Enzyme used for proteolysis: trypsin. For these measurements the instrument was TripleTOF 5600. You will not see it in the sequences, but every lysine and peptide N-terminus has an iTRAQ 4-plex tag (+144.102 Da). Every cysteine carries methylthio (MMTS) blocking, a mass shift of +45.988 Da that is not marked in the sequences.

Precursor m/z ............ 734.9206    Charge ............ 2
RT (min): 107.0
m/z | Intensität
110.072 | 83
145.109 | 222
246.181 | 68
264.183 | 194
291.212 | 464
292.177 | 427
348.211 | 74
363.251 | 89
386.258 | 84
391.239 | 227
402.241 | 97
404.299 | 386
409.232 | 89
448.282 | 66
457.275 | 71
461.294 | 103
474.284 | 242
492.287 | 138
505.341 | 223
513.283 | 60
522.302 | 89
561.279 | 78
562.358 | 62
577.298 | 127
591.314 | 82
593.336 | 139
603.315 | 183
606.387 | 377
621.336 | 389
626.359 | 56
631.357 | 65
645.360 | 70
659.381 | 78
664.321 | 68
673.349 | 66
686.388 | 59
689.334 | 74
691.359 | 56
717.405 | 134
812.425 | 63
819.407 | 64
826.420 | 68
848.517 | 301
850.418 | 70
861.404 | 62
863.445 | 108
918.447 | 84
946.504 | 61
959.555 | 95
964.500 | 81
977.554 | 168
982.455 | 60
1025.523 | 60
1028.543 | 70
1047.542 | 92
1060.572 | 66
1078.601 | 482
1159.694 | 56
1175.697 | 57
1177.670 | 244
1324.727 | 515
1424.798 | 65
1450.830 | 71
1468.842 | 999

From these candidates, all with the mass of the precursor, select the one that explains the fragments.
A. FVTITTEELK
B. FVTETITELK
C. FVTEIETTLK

Result: C, FVTEIETTLK. b and y ions matched: 8 for A, 10 for B and 13 for C.

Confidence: high, 99%
Assigned peaks: whole tag (145.11), a1 (264.18), y1 (291.21), b1 (292.18), a2 (363.25), b2 (391.24), y2 (404.30), b3-H2O (474.28), b3 (492.29), y3 (505.34), a4 (593.34), b4-H2O (603.32), y4 (606.39), b4 (621.34), y6 (848.52), b6 (863.45), b7-H2O (946.50), y7-H2O (959.56), b7 (964.50), y7 (977.55), b8-H2O (1047.54), y8 (1078.60), y9 (1177.67), parent (1468.84)